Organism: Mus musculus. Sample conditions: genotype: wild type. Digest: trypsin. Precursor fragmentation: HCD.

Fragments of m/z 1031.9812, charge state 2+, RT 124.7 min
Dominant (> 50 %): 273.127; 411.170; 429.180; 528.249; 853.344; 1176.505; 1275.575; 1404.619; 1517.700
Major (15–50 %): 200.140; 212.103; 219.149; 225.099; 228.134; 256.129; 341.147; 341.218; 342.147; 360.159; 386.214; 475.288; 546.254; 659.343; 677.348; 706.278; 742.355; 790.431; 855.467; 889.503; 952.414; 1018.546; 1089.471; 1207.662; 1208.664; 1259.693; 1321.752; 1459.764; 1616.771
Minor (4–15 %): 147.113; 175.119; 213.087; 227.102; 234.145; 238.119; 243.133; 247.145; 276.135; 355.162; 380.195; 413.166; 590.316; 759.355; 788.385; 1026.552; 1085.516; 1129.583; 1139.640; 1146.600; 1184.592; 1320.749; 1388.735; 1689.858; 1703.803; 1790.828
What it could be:
  [Acetyl]-MVSSVLEVSHVFC[Carbamidomethyl]C[Carbamidomethyl]PNR (confidence 99%)
Modifications: acetylation on the N-terminus, carbamidomethylation on C13 and carbamidomethylation on C14 | Explained intensity: 56% | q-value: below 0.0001 | Neutral mass: 2061.948 Da | Order not fixed by the main ion series: M1-V2, P15-N16
Peak annotations:
- y1, 175.119
- internal PN, 212.103
- internal SH, 225.099
- internal LE, 243.133
- b2, 273.127
- b3-H2O, 342.147
- b3, 360.159
- y3, 386.214
- b4-H2O, 429.180
- b5-H2O, 528.249
- b5, 546.254
- b6, 659.343
- y5, 706.278
- b13²⁺, 759.355
- b7, 788.385
- y6, 853.344
- y7, 952.414
- y8, 1089.471
- y9, 1176.505
- y10, 1275.575
- y11, 1404.619
- b13, 1517.700
- y13, 1616.771
- y14, 1703.803
- y15, 1790.828
Likely also present: VFQTEAELQEVISDLQSK (2+, m/z 1032.53): y1 147.113, y2 234.145, b2 247.145, y4 475.288, y5 590.316, y6 677.348, y7 790.431, y8 889.503, y9 1018.546, y10 1146.600, y12 1388.735, y13 1459.764, y15 1689.858